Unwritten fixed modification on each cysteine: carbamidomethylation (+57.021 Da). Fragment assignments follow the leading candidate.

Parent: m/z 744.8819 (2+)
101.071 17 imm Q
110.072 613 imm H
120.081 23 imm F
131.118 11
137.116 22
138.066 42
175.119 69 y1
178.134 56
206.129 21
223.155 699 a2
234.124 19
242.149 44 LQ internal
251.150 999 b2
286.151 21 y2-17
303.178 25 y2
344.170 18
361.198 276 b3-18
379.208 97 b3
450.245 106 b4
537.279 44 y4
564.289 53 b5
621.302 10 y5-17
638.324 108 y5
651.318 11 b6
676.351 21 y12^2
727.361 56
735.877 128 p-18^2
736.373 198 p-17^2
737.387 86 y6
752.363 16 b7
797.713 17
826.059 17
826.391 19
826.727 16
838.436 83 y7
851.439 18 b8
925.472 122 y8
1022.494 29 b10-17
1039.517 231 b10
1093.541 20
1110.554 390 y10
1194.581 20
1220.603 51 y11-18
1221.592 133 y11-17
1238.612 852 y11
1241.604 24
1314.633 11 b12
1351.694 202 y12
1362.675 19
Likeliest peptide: HLQANSTVTSFQR [99%]
Calculated monoisotopic mass: 1487.7481 Da | Intensity explained: 94% | Cleavages seen: 12 of 12 | From protein: Protein NYNRIN (NYNRIN, Q9P2P1) | Location: 758-770 | Species: Homo sapiens | Neutral mass: 1487.749 Da | Residues the ladder does not order: none

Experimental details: The biological material was derived from Homo sapiens. Proteins were cut into peptides with trypsin. Fragmentation by HCD.